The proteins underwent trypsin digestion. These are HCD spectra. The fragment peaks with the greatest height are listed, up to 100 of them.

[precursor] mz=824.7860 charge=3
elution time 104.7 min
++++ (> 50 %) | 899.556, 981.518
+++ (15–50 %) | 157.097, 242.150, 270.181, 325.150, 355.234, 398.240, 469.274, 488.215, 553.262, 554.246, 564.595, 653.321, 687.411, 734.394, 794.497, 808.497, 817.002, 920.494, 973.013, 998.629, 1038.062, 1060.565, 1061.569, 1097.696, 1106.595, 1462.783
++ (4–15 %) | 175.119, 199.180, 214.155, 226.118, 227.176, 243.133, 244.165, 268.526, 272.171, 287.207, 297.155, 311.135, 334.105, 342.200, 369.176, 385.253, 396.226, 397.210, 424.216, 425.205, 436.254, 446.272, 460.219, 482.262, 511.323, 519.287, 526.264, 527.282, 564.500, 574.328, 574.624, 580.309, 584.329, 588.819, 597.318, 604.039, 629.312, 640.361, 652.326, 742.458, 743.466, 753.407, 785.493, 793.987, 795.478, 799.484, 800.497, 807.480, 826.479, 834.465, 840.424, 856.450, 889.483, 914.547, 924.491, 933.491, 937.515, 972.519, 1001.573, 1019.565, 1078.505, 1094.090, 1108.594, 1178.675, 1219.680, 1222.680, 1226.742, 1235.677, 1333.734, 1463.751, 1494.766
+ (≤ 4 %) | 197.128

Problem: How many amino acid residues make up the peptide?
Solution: 22 residues.

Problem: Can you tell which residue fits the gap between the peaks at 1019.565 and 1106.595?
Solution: Measured gap 87.030 versus residue mass 87.032: a match to serine (S).

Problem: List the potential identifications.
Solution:
  [Carbamyl]-LLQLPSTTIENISVSVHQPQPK - almost certain, 99%

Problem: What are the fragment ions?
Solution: {"157.10": "b1", "244.17": "y2", "270.18": "b2", "355.23": "internal LQL", "398.24": "b3", "469.27": "y4", "511.32": "b4", "580.31": "y5-NH3", "629.31": "internal PSTTIE", "734.39": "y6", "889.48": "y16^2", "920.49": "y8", "972.52": "y18-H2O^2", "973.01": "y18-NH3^2", "981.52": "y18^2", "1019.57": "y9", "1038.06": "y19^2", "1106.60": "y10", "1219.68": "y11", "1333.73": "y12"}

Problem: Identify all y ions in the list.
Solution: y2, y4, y6, y8, y9, y10, y11, y12, y16, y18 and y19.

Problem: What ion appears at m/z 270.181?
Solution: The annotation at m/z 270.181 is b2, which stands for the first 2 residues (LL), charge 1+.

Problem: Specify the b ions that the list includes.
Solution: b1, b2, b3 and b4.